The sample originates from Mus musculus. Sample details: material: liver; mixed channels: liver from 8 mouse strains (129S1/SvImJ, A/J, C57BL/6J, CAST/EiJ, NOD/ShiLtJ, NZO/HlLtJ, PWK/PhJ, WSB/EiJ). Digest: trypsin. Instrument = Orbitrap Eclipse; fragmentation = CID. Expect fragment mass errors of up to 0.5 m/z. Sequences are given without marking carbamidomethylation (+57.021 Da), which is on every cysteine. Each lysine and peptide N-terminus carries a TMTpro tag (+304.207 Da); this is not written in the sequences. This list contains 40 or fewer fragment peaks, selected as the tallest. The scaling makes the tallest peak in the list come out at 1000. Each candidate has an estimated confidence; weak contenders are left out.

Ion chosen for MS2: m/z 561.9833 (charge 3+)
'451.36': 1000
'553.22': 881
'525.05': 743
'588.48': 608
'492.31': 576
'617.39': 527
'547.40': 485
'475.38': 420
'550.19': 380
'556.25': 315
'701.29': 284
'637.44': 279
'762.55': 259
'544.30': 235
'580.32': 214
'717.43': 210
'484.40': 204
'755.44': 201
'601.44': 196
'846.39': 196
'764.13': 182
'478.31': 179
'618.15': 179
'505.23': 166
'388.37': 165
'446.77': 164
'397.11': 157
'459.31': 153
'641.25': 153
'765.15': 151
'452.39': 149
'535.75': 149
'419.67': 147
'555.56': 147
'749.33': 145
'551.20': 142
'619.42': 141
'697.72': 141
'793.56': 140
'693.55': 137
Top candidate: IGLEEHLNALDR 0.99
Modifications: only the fixed ones; Precursor mass error: +0.3 ppm; Matched intensity: 28%; Bonds covered: 5 of 11; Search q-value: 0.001; From protein: Triokinase/FMN cyclase (Tkfc, Q8VC30); Location: 386-397; Observed mass: 1682.928 Da; Residues the ladder does not order: I1-G2, L3-E4, L7-D11
Fragment annotation:
'451.36': 1000 unknown
'553.22': 881 unknown
'525.05': 743 unknown
'588.48': 608 b3 or y5
'492.31': 576 b6(2+)
'617.39': 527 unknown
'547.40': 485 unknown
'475.38': 420 b2
'550.19': 380 unknown
'556.25': 315 p-18(3+)
'701.29': 284 y6
'637.44': 279 unknown
'762.55': 259 unknown
'544.30': 235 unknown
'580.32': 214 unknown
'717.43': 210 b4
'484.40': 204 y8(2+)
'755.44': 201 b11(2+)
'601.44': 196 unknown
'846.39': 196 b5
'764.13': 182 unknown
'478.31': 179 unknown
'618.15': 179 unknown
'505.23': 166 unknown
'388.37': 165 unknown
'446.77': 164 unknown
'397.11': 157 unknown
'459.31': 153 unknown
'641.25': 153 unknown
'765.15': 151 unknown
'452.39': 149 unknown
'535.75': 149 unknown
'419.67': 147 y7(2+)
'555.56': 147 unknown
'749.33': 145 unknown
'551.20': 142 unknown
'619.42': 141 unknown
'697.72': 141 unknown
'793.56': 140 unknown
'693.55': 137 unknown